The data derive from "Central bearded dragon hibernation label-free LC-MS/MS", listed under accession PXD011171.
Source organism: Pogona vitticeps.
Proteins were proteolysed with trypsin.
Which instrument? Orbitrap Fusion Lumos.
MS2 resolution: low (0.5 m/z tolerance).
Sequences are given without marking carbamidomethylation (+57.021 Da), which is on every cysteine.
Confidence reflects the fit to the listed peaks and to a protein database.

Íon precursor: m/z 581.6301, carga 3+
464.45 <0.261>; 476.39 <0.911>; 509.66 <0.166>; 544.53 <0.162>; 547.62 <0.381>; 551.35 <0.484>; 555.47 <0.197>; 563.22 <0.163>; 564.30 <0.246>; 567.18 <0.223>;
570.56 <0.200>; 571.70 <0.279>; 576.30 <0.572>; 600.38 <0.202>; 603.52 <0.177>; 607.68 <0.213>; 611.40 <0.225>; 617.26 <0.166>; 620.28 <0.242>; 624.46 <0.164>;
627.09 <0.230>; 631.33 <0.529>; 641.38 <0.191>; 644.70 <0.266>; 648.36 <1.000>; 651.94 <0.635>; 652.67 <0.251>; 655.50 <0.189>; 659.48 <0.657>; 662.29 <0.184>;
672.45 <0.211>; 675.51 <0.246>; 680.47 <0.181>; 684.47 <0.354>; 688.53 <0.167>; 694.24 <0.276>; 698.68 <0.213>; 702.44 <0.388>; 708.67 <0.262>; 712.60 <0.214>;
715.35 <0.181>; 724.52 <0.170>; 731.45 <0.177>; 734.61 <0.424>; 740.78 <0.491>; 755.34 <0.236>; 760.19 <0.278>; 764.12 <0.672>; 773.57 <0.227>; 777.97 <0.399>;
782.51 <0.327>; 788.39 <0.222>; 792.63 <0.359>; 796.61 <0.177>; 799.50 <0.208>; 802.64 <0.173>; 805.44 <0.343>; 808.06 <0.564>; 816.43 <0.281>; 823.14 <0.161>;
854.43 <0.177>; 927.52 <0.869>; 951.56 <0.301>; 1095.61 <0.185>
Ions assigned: 555.47 [y5]; 702.44 [y6]; 927.52 [y8]; 464.45 [y8^2]; 1095.61 [y10]; 734.61 [y13^2]; 808.06 [y14^2]; 648.36 [b5]; 816.43 [b7]; 755.34 [b13^2]
Top hit: KFEENPAPKFSYASK
Est. probability: 99%
Formula: C81H119N19O24; Mass error: +0.5 ppm; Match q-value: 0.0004; Protein match: Eukaryotic translation initiation factor 4B (EIF4B, A0A6J0SHE3); Residues: 591-605; Measured neutral mass: 1741.868 Da; Order not shown by the fragments: E3-N5, P6-A7, P8-K9, S11-A13, S14-K15